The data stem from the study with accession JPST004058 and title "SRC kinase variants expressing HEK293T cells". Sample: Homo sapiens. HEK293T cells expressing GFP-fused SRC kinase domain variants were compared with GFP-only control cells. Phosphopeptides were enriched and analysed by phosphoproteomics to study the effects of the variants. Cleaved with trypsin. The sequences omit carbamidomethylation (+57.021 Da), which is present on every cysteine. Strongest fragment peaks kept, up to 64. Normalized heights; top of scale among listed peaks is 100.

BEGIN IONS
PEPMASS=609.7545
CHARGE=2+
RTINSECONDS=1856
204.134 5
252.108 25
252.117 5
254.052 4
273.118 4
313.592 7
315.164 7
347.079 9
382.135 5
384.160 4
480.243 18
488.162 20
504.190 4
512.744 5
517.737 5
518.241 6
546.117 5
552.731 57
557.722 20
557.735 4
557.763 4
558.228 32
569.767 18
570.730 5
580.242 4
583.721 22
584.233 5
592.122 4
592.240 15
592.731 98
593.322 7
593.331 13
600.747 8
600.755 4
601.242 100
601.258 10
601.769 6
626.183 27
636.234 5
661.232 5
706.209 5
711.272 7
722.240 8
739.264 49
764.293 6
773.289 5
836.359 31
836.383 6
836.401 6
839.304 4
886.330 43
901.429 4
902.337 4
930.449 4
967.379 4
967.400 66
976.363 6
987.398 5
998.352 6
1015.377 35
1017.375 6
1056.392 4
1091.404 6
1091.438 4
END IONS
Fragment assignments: 204.134 [y2], 480.243 [y4], 593.331 [y5], 836.359 [y6], 967.400 [y7], 552.731 [y8^2], 252.108 [b2], 626.183 [b4], 313.592 [b4^2], 739.264 [b5], 886.330 [b6], 1015.377 [b7], 315.164 [y3-18], 722.240 [b5-17], 998.352 [b7-17], 711.272 [a5], 600.747 [precursor-18^2], 601.242 [precursor-17^2], 488.162 [internal MY[+79.9663]L], 504.190 [internal Y[+79.9663]LF]
Peptide: NHMY[+79.9663]LFEGK (99%)
Modifications: phosphorylation on Y4
Formula: C52H76N13O17PS
Precursor mass error: +0.3 ppm
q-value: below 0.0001
Protein: Chromodomain-helicase-DNA-binding protein 1-like (CHD1L, Q86WJ1)
Protein positions: 570-578
Neutral mass: 1217.494 Da
Residues the ladder does not order: G8-K9